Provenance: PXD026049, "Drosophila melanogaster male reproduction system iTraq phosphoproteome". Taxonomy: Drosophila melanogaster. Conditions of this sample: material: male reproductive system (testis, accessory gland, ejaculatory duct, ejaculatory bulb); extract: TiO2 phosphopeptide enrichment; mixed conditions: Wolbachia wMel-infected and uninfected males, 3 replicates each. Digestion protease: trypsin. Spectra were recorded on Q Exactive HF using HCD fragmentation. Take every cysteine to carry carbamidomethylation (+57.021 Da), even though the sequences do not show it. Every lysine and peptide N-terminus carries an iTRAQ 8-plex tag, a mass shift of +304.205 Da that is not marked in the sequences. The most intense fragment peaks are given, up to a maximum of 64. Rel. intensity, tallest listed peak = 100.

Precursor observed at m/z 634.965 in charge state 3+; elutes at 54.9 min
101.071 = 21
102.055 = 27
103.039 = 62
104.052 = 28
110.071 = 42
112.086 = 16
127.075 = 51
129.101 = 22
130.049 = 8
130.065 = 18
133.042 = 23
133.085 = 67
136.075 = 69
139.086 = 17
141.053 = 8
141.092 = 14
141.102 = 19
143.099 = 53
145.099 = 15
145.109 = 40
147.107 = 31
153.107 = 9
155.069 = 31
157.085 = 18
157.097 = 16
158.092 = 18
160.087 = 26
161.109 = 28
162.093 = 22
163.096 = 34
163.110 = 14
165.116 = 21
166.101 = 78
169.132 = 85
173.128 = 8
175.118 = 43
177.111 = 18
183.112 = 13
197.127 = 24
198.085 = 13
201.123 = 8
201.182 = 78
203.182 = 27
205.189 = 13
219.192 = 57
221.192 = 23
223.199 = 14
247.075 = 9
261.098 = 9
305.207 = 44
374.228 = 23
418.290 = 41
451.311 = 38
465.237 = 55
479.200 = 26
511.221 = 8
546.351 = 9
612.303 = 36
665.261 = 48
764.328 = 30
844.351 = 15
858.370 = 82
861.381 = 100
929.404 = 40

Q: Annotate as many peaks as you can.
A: 175.118 [y1]; 160.087 [y3²⁺]; 479.200 [y4]; 665.261 [y6]; 764.328 [y7]; 861.381 [y8]; 465.237 [b1]; 612.303 [b2]; 858.370 [b4]; 929.404 [b5]; 158.092 [y1-NH3]; 844.351 [y8-NH3]; 102.055 [immonium E]; 104.052 [immonium M]; 112.086 [immonium R-NH3]; 133.042 [immonium C(cam)]; 305.207 [intact tag]

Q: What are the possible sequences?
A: CFMDAIPVGECGSR
P(correct): 99%
Other candidates: none

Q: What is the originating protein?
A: MIP06336p (Sfp24Bb-RA, C0P8P3), residues 47 to 60; the same sequence is also encoded elsewhere (other genes: 1).

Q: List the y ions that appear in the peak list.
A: y1, y3, y4, y6, y7 and y8.